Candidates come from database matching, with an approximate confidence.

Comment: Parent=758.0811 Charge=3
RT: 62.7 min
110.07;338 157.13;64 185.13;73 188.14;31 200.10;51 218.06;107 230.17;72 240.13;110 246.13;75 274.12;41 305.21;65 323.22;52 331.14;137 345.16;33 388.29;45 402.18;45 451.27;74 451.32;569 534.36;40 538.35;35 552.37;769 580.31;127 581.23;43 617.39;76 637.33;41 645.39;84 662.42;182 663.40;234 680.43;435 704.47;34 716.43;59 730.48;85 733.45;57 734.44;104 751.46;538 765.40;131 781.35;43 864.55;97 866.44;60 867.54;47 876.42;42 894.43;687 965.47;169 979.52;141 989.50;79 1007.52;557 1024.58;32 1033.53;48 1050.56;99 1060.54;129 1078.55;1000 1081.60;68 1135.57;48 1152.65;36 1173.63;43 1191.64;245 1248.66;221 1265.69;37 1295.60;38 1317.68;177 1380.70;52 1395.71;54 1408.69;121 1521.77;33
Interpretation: LTVHEGQELALGC[Carbamidomethyl]LAQTK[TMTpro]
Est. probability: 99%
Also possible: none
Mass error: -0.1 ppm
Backbone bonds with an ion: 14 of 17
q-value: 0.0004
Protein match: Immunoglobulin superfamily member 8 (Igsf8, A0A8I6ANQ3)
Protein's organism: Rattus norvegicus
Measured neutral mass: 2271.221 Da
Order not fixed by the main ion series: L1-H4
Annotation: b10 at 1078.55; y2 at 552.37; b8 at 894.43; y1 at 451.32; b9 at 1007.52; y4 at 751.46; y3 at 680.43; immonium H at 110.07; b11 at 1191.64; y3-NH3 at 663.40; b12 at 1248.66; y3-H2O at 662.42; a9 at 979.52; int(LGC[Carbamidomethyl]) at 331.14; b7 at 765.40; b10-H2O at 1060.54; b5 at 580.31; b13 at 1408.69; int(GC[Carbamidomethyl]) at 218.06; y4-NH3 at 734.44; a10 at 1050.56; y5 at 864.55; b9-H2O at 989.50; int(C[Carbamidomethyl]L-CO) at 246.13; b4 at 451.27; int(LA) at 185.13; y7 at 1081.60; whole tag at 305.21; int(LA-CO) at 157.13; a8 at 866.44; y4-H2O at 733.45; a13 at 1380.70; int(AQ) at 200.10; int(ALGC[Carbamidomethyl]) at 402.18; b11-H2O at 1173.63; b8-H2O at 876.42; b6 at 637.33; int(C[Carbamidomethyl]L) at 274.12; y2-H2O at 534.36; int(C[Carbamidomethyl]LA) at 345.16; b14 at 1521.77; y6 at 1024.58

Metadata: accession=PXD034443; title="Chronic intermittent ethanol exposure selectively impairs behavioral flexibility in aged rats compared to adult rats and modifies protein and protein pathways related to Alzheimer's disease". The sample comes from Rattus norvegicus. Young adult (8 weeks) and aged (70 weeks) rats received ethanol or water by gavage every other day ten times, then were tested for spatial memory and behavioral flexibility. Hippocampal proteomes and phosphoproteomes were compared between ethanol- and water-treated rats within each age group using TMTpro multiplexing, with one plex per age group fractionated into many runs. Recorded for this sample: material: hippocampus; time: young adult (8 weeks old at start); tmt mix: ethanol gavage and water gavage rats; fraction: 22. The protein sample was treated with trypsin for digestion. Tandem mass spectra were obtained on Q Exactive HF.